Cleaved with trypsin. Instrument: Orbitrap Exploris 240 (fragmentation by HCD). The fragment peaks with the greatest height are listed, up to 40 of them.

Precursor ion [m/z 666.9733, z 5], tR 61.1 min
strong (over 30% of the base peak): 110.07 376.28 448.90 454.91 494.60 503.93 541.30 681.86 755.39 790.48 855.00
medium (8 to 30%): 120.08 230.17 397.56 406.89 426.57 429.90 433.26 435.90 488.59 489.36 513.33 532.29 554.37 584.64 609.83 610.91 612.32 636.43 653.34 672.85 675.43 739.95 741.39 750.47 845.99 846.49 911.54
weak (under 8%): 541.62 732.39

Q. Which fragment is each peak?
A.
| m/z | ion |
|---|---|
| 110.07 | immonium H |
| 120.08 | immonium F |
| 230.17 | cleaved tag |
| 376.28 | y_1 |
| 406.89 | b_6+++ |
| 433.26 | b_3++ |
| 435.90 | b_7+++ |
| 454.91 | b_8+++ |
| 489.36 | y_2 |
| 503.93 | b_9+++ |
| 532.29 | b_5-H2O++ |
| 541.30 | b_5++ |
| 541.62 | b_10+++ |
| 554.37 | y_5++ |
| 584.64 | b_11+++ |
| 609.83 | b_6++ |
| 610.91 | y_6++ |
| 636.43 | y_3 |
| 653.34 | b_7++ |
| 672.85 | b_8-H2O++ |
| 675.43 | y_7++ |
| 681.86 | b_8++ |
| 739.95 | y_8++ |
| 750.47 | y_4 |
| 755.39 | b_9++ |
| 790.48 | y_9++ |
| 845.99 | y_10-H2O++ |
| 846.49 | y_10-H2O++ M+1 |
| 855.00 | y_10++ |
| 911.54 | y_11++ |

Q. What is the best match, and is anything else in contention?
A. [TMT6plex]-K[TMT6plex]YDTDHSGFIETEELK[TMT6plex]NFLK[TMT6plex]
Assignment confidence: secure, 99%